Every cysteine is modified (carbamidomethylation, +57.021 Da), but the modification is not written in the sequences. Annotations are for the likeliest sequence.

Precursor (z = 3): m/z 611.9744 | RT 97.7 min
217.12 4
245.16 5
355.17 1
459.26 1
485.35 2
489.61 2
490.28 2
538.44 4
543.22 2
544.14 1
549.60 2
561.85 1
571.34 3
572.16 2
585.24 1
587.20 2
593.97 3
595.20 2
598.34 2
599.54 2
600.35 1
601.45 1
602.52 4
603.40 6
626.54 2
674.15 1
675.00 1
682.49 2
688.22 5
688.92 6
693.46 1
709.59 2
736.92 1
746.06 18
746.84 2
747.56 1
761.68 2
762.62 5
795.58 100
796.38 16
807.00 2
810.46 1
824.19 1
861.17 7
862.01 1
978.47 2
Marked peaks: a2 217.12, b2 245.16, y9(2+) 489.61, y10(2+) 571.34, y12(2+) 688.22, y13(2+) 746.06, y14(2+) 795.58, y15(2+) 861.17, y9 978.47
Best match: LMVDYAYPVTSFDGKK [probable]
Modifications: none; Precursor error: -0.3 ppm; Residues the ladder does not order: Y5-A6, P8-K16

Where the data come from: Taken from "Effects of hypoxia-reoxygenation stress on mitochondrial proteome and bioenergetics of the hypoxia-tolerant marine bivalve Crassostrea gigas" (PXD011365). Organism of origin: Magallana gigas. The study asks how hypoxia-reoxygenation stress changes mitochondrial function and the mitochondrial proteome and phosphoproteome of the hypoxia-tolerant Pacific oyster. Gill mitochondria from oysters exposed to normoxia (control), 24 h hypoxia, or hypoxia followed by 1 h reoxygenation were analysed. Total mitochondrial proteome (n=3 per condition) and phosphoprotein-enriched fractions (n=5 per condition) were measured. Proteolytic enzyme: trypsin. Fragmentation used: CID. Fragment m/z values are accurate only to about 0.5.